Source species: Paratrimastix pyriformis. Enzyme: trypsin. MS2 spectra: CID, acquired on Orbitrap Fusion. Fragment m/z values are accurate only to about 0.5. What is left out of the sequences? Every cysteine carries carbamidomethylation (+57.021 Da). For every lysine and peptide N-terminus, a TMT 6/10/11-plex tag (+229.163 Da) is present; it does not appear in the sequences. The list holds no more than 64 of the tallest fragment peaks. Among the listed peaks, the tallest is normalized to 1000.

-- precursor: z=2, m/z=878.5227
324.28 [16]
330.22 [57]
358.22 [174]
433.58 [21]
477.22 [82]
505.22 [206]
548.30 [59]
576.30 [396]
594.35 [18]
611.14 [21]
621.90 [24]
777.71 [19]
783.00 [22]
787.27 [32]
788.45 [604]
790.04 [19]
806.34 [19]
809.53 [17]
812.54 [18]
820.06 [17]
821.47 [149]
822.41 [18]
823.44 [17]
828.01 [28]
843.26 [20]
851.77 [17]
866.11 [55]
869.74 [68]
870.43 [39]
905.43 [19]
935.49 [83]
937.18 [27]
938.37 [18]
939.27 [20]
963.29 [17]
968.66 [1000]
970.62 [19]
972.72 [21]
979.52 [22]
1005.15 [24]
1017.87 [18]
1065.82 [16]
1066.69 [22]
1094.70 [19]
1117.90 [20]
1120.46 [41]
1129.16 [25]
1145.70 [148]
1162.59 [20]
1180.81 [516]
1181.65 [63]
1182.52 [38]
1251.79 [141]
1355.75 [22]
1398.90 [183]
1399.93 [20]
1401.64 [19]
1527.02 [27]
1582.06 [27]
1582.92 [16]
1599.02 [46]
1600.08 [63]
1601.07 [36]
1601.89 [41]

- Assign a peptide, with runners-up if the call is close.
  QFAPDFPLPLLLR (prob. 0.99)

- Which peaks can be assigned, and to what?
  821.47 -> y7; 968.66 -> y8; 1180.81 -> y10; 1251.79 -> y11; 1398.90 -> y12; 358.22 -> b1; 505.22 -> b2; 576.30 -> b3; 788.45 -> b5; 935.49 -> b6; 1145.70 -> b8; 1355.75 -> b10; 1582.06 -> b12; 1066.69 -> y9-NH3; 330.22 -> a1; 477.22 -> a2; 548.30 -> a3; 869.74 -> precursor-H2O^2+; 822.41 -> y7 M+1; 1181.65 -> y10 M+1; 1399.93 -> y12 M+1; 1582.92 -> b12 M+1

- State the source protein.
  Tetratricopeptide repeat protein (PAPYR_4070, A0ABQ8UPM0), residues 80 to 92.

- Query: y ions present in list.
  y7, y8, y10, y11 and y12.

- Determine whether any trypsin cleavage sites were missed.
  The peptide contains none.

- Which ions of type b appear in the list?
  b1, b2, b3, b5, b6, b8, b10 and b12.